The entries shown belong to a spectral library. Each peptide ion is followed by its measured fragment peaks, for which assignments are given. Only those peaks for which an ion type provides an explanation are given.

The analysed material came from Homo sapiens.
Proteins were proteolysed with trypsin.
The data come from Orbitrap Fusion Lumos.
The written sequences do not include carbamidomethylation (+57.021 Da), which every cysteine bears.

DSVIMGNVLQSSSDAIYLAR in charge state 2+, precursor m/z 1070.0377
```text
> 1323.696 100 y12
> 284.123 88 b3-H2O
> 1082.546 65 y10
> 1210.602 58 y11
> 302.134 53 b3
> 1593.823 47 y15
> 1422.762 31 y13
> 1724.845 30 y16
> 995.506 30 y9
> 816.393 29 b8
> 522.300 27 y4
> 706.425 27 y6
> 415.222 25 b4
```
Match confidence: confident

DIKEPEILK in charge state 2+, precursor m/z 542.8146
```text
> 129.102 100 y1-H2O
> 201.123 89 a2
> 599.376 51 y5
> 856.510 46 y7
> 428.761 41 y7++
> 147.112 41 y1
> 728.418 40 y6
> 710.410 20 y6-H2O
> 340.185 18 b3-NH3
> 130.085 16 y1-NH3
> 229.118 15 b2
```
Match confidence: confident

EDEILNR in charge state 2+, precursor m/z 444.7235
```text
> 402.245 100 y3
> 515.328 38 y4
> 289.161 35 y2
> 227.066 33 b2-H2O
> 102.055 31 a1
> 175.119 25 y1
> 644.369 23 y5
> 356.108 22 b3-H2O
> 245.076 21 b2
> 272.135 14 y2-NH3
> 626.359 11 y5-H2O
> 759.396 11 y6
> 217.081 11 a2
> 374.119 10 b3
> 385.218 9 y3-NH3
```
Match confidence: confident